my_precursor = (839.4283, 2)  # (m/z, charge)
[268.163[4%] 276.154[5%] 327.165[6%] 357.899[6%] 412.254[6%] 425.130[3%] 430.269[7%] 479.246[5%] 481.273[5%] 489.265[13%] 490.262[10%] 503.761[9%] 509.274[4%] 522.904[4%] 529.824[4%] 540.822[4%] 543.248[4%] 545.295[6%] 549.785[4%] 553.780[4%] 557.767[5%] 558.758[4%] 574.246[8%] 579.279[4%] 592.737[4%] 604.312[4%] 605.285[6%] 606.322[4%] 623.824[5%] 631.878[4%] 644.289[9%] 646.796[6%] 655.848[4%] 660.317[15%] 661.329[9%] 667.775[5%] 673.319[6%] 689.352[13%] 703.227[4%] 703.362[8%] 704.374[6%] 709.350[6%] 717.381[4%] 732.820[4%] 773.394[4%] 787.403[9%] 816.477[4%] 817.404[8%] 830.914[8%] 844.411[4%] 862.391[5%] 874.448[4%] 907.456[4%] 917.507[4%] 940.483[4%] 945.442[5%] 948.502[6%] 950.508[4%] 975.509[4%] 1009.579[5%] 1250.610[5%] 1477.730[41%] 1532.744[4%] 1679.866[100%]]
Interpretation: SITKDDTTIVDGVGEK
How sure: near certain, 99%
Theoretical neutral mass: 1676.8469 Da
Backbone bonds with an ion: 8 of 15
Protein's organism: Caulobacter vibrioides
Neutral mass: 1676.842 Da
Order taken from the database: S1-I2, T3-K4, T8-I9, V10-D11, G12-G14, E15-K16
Matched peaks:
| m/z | ion |
|---|---|
| 276.15 | y2 |
| 412.25 | b4-H2O |
| 430.27 | b4 |
| 479.25 | b9-H2O++ |
| 489.27 | y5 |
| 545.30 | b5 |
| 660.32 | b6 |
| 703.36 | y7 |
| 787.40 | y15-NH3++ |
| 830.91 | prec-NH3++ |
| 844.41 | b8-H2O |
| 917.51 | y9 |
| 975.51 | b9 |
| 1477.73 | y14 |

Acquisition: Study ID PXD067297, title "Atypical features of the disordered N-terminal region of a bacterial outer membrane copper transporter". Species of origin: Caulobacter vibrioides NA1000. The sample: strain: NA1000; medium: PYE. The peptides result from digestion with trypsin. Data acquired on timsTOF Pro.